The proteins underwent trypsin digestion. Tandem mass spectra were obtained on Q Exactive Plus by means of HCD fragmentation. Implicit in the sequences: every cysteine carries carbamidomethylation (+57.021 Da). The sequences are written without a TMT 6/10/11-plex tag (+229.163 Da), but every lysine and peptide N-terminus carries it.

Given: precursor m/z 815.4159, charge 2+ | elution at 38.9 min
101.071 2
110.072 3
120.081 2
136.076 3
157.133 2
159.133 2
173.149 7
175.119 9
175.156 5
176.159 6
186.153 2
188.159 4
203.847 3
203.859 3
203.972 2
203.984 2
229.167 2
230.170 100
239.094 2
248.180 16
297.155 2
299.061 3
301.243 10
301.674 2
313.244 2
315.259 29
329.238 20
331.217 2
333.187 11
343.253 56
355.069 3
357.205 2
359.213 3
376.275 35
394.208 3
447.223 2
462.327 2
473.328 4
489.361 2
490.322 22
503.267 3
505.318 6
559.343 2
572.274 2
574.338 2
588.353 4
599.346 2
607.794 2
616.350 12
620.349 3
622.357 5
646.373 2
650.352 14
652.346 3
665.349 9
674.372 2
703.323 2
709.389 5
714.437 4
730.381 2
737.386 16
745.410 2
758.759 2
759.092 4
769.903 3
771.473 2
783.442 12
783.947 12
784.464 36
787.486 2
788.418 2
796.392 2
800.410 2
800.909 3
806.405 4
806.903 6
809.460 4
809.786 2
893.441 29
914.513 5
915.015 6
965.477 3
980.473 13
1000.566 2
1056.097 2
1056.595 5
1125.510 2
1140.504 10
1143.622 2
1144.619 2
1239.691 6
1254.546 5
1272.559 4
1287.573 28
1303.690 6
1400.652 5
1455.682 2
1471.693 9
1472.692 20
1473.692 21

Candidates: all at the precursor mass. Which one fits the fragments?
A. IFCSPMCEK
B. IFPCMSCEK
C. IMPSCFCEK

Choice A, IFCSPMCEK. Matched b and y ion counts: 16 for A, 10 for B and 8 for C.

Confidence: confident, 99%
What each peak is: imm(F) (120.081) | cleaved tag (230.170) | a1 (315.259) | b1 (343.253) | y1 (376.275) | y5++ (447.223) | a2 (462.327) | b2 (490.322) | y2 (505.318) | a3 (622.357) | b3 (650.352) | y3 (665.349) | a4 (709.389) | b4 (737.386) | y4 (796.392) | precursor-H2O++ (806.405) | precursor-NH3++ (806.903) | y5 (893.441) | b6 (965.477) | y6 (980.473) | b7 (1125.510) | y7 (1140.504) | b8 (1254.546) | y8 (1287.573)